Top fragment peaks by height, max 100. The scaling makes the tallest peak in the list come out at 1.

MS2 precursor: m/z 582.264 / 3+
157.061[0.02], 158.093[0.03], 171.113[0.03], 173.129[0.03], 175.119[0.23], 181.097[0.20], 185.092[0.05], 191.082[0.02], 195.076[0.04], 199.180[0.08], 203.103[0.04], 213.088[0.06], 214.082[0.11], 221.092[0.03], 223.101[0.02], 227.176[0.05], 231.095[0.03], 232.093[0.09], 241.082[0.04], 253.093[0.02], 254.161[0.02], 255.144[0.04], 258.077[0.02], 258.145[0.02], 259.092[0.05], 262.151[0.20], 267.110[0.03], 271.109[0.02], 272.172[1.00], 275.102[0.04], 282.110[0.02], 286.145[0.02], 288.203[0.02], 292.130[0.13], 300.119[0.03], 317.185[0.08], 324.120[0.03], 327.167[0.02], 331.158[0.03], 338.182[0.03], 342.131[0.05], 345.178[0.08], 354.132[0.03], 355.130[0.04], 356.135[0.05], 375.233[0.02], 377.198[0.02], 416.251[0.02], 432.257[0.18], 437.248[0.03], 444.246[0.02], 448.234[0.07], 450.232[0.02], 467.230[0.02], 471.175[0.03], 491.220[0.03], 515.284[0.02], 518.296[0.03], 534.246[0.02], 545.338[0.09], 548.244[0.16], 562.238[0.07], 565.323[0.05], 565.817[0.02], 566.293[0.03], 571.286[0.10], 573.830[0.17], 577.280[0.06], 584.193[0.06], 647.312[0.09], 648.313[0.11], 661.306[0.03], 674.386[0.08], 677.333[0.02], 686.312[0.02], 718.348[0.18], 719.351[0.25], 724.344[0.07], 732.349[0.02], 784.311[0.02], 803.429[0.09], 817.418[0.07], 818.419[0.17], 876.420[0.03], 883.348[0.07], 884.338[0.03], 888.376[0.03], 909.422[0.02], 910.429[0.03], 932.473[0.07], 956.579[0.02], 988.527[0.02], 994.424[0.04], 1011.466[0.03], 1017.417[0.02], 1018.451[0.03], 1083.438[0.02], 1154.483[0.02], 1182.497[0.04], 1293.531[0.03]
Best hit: YQVSIHESDDPSDPR 99%
Modified residues: none
Calculated mass: 1743.7700 Da
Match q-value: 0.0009
Precursor neutral mass: 1743.770 Da
Marked peaks: 272.17 -> y2 | 175.12 -> y1 | 292.13 -> b2 | 571.29 -> y5 | 255.14 -> y2-NH3 | 275.10 -> b2-NH3 | 338.18 -> SIH internal | 158.09 -> y1-NH3 | 300.12 -> DPS internal | 888.38 -> y8 | 467.23 -> SIHE internal | 784.31 -> y7-NH3 | 282.11 -> DPS-H2O internal | 286.15 -> y5++ | 1017.42 -> y9 | 254.16 -> y2-H2O | 686.31 -> y6 | 1154.48 -> y10
Another precursor seems to contribute: SSGLVAVGGGDSR (2+, m/z 581.29): 232.09 -> b3 | 262.15 -> y2 | 345.18 -> b4 | 444.25 -> b5 | 491.22 -> y5 | 515.28 -> b6 | 548.24 -> y6 | 647.31 -> y7 | 718.35 -> y8 | 817.42 -> y9

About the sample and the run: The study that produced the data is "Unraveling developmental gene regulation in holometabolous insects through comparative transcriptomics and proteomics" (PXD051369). The sample material stems from Bombyx mori. Sample details: material: whole animal; time: egg, freshly laid (white); stage: egg. For digestion, trypsin was used. These are HCD spectra acquired on Orbitrap Exploris 480.